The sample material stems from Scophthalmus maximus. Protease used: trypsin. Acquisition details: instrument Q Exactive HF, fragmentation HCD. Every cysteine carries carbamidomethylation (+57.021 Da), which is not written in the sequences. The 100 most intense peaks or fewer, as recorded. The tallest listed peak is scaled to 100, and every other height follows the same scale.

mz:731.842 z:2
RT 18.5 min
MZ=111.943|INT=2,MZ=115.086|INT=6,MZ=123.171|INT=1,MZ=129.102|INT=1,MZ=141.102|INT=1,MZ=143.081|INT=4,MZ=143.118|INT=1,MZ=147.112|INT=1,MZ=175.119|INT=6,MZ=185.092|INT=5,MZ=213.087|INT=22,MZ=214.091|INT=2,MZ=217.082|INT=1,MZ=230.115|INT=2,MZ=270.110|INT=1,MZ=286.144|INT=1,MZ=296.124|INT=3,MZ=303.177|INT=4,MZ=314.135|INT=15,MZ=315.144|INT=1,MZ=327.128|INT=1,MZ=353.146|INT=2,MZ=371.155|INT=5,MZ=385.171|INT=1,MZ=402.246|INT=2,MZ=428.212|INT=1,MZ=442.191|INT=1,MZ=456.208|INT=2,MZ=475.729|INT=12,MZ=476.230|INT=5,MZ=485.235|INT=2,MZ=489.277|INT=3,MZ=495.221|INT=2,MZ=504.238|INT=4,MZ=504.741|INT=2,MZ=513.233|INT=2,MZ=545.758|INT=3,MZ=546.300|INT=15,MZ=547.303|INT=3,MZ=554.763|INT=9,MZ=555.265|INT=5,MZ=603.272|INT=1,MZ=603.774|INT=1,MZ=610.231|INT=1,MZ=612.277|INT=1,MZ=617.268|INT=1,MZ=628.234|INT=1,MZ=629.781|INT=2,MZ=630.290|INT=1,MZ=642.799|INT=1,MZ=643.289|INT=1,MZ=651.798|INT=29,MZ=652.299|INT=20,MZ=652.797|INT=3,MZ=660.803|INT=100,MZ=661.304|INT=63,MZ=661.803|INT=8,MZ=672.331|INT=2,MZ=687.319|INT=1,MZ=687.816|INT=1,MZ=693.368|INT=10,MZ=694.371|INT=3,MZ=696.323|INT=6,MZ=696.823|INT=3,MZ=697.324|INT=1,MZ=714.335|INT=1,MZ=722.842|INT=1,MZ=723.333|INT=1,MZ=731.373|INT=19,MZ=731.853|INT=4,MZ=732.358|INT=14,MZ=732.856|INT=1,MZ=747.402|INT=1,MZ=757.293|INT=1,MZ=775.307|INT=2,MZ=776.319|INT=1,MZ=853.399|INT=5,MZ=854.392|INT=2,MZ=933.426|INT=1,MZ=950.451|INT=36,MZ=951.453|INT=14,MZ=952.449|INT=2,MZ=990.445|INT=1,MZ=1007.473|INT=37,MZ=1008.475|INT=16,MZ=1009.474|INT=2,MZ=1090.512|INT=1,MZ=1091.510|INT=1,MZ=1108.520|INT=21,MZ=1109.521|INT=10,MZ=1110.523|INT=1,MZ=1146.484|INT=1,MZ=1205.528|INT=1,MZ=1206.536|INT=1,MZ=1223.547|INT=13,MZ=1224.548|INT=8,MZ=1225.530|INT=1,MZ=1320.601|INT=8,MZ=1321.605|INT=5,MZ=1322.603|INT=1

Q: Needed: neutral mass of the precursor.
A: That works out to 1461.669 Da: (m/z − 1.00728) × 2.

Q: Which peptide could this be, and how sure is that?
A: AAPDTGPCFGSVQR
Posterior probability: 99%

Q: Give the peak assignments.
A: a2 (115.086), b2 (143.081), y1 (175.119), internal PD-CO (185.092), internal PD (213.087), internal PD M+1 (214.091), internal DT (217.082), internal PDT-H2O (296.124), y2 (303.177), internal PDT (314.135), internal PDTG (371.155), internal APDT (385.171), y3 (402.246), a5 (428.212), b5 (456.208), y8²⁺ (475.729), y8²⁺ M+1 (476.230), a6 (485.235), y4 (489.277), b6-H2O (495.221), y9²⁺ (504.238), y9²⁺ M+1 (504.741), b6 (513.233), y10-H2O²⁺ (545.758), y5 (546.300), y5 M+1 (547.303), y10²⁺ (554.763), y10²⁺ M+1 (555.265), y11-H2O²⁺ (603.272), y11-H2O²⁺ M+1 (603.774), y11²⁺ (612.277), y12-H2O²⁺ (651.798), y12-H2O²⁺ M+1 (652.299), y12-H2O²⁺ M+2 (652.797), y12²⁺ (660.803), y12²⁺ M+1 (661.304), y12²⁺ M+2 (661.803), y13-H2O²⁺ (687.319), y13-H2O²⁺ M+1 (687.816), y6 (693.368), y6 M+1 (694.371), y13²⁺ (696.323), y13²⁺ M+1 (696.823), y13²⁺ M+2 (697.324), p-H2O²⁺ (722.842), p-NH3²⁺ (723.333), y7 (853.399), y8-NH3 (933.426), y8 (950.451), y8 M+1 (951.453), y8 M+2 (952.449), y9-NH3 (990.445), y9 (1007.473), y9 M+1 (1008.475), y9 M+2 (1009.474), y10-H2O (1090.512), y10-H2O M+1 (1091.510), y10 (1108.520), y10 M+1 (1109.521), y10 M+2 (1110.523), y11-H2O (1205.528), y11-H2O M+1 (1206.536), y11 (1223.547), y11 M+1 (1224.548), y12 (1320.601), y12 M+1 (1321.605), y12 M+2 (1322.603)